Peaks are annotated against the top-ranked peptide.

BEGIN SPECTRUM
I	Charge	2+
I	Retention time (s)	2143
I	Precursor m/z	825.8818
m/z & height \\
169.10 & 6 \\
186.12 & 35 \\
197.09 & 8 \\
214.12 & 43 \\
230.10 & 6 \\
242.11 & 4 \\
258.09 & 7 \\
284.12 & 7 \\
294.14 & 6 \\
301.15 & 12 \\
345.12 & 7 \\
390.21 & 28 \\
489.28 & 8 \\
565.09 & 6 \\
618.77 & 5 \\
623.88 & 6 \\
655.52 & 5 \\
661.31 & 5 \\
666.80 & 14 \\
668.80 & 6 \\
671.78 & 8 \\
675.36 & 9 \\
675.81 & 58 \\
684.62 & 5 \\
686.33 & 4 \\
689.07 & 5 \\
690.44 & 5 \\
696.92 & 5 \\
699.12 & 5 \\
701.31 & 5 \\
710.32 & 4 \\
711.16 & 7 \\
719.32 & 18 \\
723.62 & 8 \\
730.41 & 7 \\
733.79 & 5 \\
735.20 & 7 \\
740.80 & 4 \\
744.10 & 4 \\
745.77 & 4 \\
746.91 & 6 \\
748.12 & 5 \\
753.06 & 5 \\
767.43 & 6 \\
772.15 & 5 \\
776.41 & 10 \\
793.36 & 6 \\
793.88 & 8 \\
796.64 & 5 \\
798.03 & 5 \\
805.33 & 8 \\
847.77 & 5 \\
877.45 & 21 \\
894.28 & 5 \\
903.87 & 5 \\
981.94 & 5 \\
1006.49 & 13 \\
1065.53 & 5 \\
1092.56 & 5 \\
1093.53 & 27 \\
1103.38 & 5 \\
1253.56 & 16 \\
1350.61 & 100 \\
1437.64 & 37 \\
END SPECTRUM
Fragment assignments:
390.21,y3+ +SQR
489.28,y4+ +V
675.36,y5+ +W
776.41,y6+ +T
877.45,y7+ +T
1006.49,y8+ +E
1093.53,y9+ +S
1253.56,y10+ +C[Carbamidomethyl]
1350.61,y11+ +P
675.81,y11++
1437.64,y12+ +S
719.32,y12++
214.12,b2+ +NV
301.15,b3+ +S
618.77,y10-NH3++
666.80,y11-H2O++
710.32,y12-H2O++
197.09,b2-NH3+
284.12,b3-NH3+
186.12,a2+
230.10,int. PC[Carbamidomethyl]-CO
258.09,int. PC[Carbamidomethyl]
345.12,int. SPC[Carbamidomethyl]
Plausible peptides: {"NVSPC[Carbamidomethyl]SETTWVSQR": "near certain"}
Modifications: carbamidomethylation on C5 | Precursor error: +1.4 ppm | Protein match: Uncharacterized protein (TGME49_297340, S8F8B7) | Taxon: Toxoplasma gondii | Precursor neutral mass: 1649.749 Da | Order taken from the database: N1-V2, S12-R14

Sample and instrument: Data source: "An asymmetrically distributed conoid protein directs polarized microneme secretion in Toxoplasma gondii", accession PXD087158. In terms of species, the sample is from Toxoplasma gondii ME49. Biotinylated proteins enriched on streptavidin magnetic beads, separated by SDS-PAGE, in-gel reduced, alkylated and trypsin-digested; peptides analysed by LC-MS/MS on Orbitrap Astral and Orbitrap Eclipse. Conditions of this sample: extract: streptavidin enrichment of biotinylated proteins, in-gel tryptic digest. The digest was prepared with trypsin.